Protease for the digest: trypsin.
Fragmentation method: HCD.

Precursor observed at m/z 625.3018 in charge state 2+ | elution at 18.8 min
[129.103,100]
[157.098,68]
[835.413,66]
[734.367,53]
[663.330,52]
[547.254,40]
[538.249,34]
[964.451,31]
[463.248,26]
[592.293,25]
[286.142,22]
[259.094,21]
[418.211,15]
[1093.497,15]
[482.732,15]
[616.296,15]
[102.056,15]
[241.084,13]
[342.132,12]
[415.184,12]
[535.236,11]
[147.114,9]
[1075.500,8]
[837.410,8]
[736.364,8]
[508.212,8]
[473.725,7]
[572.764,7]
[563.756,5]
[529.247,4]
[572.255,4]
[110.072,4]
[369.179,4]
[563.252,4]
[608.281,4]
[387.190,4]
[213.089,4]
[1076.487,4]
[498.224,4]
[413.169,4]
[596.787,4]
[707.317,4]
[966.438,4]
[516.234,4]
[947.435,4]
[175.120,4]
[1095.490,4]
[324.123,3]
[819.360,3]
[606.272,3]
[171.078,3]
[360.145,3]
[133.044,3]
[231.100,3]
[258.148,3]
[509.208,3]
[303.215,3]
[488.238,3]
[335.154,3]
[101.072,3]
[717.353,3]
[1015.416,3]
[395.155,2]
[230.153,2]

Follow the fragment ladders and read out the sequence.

The neutral mass of the precursor (m/z 625.3018, 2+) is 1248.589 Da.

Stepping through the y ions from the C-terminus, beginning from water plus a proton (19.018):
y1 147.114: +128.096 = K
y2 303.215: +156.101 = R
y3 463.248: +160.033 = C(+57.02)
y4 592.293: +129.045 = E
y5 663.330: +71.037 = A
y6 734.367: +71.037 = A
y7 835.413: +101.046 = T
y8 964.451: +129.038 = E
y9 1093.497: +129.046 = E
From: last y ion; to: whole peptide (MH+); difference: 156.10 = a gap (could be R, or G + V, in either order)

Reading the b ions from the N-terminus, with a proton (1.007) as the start:
b? 157.098: +156.091 = a gap (could be R, or G + V, in either order)
b? 286.142: +129.044 = E
b? 415.184: +129.042 = E
b? 516.234: +101.050 = T

Combined: [156.091 Da]EETAAEC(cam)RK. These steps give only the mass of each gap.

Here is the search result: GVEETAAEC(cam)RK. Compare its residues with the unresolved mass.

The gap of 156.091 is GV, calculated 156.090.
The peptide's calculated mass is 1248.577 Da.

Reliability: near certain
Explained peaks: [(147.11, "y1"), (303.22, "y2"), (463.25, "y3"), (592.29, "y4"), (663.33, "y5"), (734.37, "y6"), (835.41, "y7"), (418.21, "y7++"), (964.45, "y8"), (482.73, "y8++"), (1093.50, "y9"), (547.25, "y9++"), (596.79, "y10++"), (157.10, "b2"), (286.14, "b3"), (415.18, "b4"), (516.23, "b5"), (947.44, "y8-NH3"), (473.73, "y8-H2O++"), (1075.50, "y9-H2O"), (1076.49, "y9-NH3"), (538.25, "y9-H2O++"), (498.22, "b5-H2O"), (129.10, "a2"), (258.15, "a3"), (387.19, "a4"), (488.24, "a5"), (616.30, "parent-H2O++"), (213.09, "ET-H2O internal"), (231.10, "ET internal"), (241.08, "EE-H2O internal"), (259.09, "EE internal"), (342.13, "EET-H2O internal"), (360.15, "EET internal"), (102.06, "immonium E"), (133.04, "immonium C(cam)")]